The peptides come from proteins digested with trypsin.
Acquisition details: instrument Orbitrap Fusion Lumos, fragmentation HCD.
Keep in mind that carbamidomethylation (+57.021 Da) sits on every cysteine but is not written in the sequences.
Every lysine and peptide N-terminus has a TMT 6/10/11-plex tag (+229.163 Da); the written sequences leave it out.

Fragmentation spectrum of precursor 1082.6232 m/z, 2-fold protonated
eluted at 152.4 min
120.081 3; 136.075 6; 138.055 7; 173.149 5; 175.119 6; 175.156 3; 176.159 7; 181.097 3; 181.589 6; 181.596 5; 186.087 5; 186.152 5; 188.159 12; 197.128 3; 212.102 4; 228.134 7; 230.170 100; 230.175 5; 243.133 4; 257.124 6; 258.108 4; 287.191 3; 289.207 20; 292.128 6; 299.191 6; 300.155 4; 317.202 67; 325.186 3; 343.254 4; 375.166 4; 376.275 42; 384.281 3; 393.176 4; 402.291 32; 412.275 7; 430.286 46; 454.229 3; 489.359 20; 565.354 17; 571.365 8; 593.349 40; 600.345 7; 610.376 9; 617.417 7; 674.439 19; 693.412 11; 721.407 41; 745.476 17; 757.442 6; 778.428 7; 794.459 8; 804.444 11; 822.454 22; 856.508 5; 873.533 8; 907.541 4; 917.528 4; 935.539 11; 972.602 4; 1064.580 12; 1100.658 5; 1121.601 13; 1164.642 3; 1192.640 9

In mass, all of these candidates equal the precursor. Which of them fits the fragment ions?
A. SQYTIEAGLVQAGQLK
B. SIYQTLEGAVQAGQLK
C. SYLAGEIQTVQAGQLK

B, which is SIYQTLEGAVQAGQLK.

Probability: 99%
Explained peaks: 136.075 immonium Y | 186.087 internal GQ | 228.134 internal VQ | 230.170 whole tag | 243.133 internal LE | 257.124 internal QAG | 258.108 internal EGA | 289.207 a1 | 292.128 internal YQ | 300.155 internal LEG | 317.202 b1 | 375.166 internal YQT-H2O | 376.275 y1 | 393.176 internal YQT | 402.291 a2 | 412.275 b2-H2O | 430.286 b2 | 489.359 y2 | 565.354 a3 | 593.349 b3 | 617.417 y3 | 674.439 y4 | 693.412 a4 | 721.407 b4 | 745.476 y5 | 794.459 a5 | 804.444 b5-H2O | 822.454 b5 | 856.508 y6-NH3 | 873.533 y6 | 907.541 a6 | 917.528 b6-H2O | 935.539 b6 | 972.602 y7 | 1064.580 b7 | 1100.658 y9 | 1121.601 b8 | 1164.642 a9 | 1192.640 b9